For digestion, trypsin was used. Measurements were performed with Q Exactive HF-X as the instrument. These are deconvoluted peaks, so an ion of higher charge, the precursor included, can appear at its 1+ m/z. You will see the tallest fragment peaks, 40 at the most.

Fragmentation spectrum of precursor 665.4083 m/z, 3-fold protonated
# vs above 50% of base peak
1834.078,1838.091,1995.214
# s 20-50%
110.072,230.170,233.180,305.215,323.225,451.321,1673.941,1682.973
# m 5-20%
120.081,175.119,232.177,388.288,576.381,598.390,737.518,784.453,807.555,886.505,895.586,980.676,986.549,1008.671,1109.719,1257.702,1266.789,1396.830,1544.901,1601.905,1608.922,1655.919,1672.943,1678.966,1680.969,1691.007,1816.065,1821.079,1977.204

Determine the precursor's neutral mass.
1993.203 Da, i.e. (m/z − 1.00728) × 3.

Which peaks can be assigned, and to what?
451.321  y1 +K[+304.2071]
598.390  y2 +F
784.453  y4 +GE
986.549  y6 +TT
1257.702  y9 +GTL
737.518  b1 +[+304.2071]-K[+304.2071]
895.586  b3 +GT
1008.671  b4 +L
1109.719  b5 +T
1396.830  b8 +TGE
980.676  a4
120.081  immonium F
305.215  whole tag

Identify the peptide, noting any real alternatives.
[+304.2071]-K[+304.2071]GTLTTGEFK[+304.2071]
Est. probability: 99%
Runners-up: nothing close

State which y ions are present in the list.
y1, y2, y4, y6 and y9.